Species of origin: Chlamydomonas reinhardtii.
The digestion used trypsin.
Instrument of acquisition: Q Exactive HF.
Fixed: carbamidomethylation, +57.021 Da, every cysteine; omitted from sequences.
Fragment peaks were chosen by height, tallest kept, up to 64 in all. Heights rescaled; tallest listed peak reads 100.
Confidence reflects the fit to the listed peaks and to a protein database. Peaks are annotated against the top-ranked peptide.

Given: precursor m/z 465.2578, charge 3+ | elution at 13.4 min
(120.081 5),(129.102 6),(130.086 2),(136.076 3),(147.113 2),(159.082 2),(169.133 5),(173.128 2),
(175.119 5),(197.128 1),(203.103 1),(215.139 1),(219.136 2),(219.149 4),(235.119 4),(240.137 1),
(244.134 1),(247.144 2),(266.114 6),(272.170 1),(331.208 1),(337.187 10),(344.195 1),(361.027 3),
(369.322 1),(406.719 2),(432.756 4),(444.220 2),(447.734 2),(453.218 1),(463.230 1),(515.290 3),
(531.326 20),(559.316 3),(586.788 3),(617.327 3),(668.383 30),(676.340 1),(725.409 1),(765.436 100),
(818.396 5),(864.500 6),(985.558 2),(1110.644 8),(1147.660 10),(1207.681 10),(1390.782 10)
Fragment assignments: y1 +R (175.119), y4 +KVE (531.326), y5 +H (668.383), y6 +P (765.436), y7 +V (864.500), y7(2+) (432.756), y9 +VF (1110.644), y10 +P (1207.681), b3-H2O (266.114), internal PV-CO (169.133), internal PV (197.128), internal VF-CO (219.149), internal PH (235.119), internal VF (247.144), internal PVF (344.195), imm(F) (120.081)
Match: EGPVFVPHKVER (prob. 99%)
Error: +0.1 ppm; Explained intensity: 70%; Cleavages seen: 7 of 11; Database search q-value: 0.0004; Source protein: MI domain-containing protein (CHLRE_17g696250v5, A0A2K3CNL9); Protein's organism: Chlamydomonas reinhardtii; Observed mass: 1392.752 Da; Stretches of unproven order: E1-G2, V4-F5, K9-E11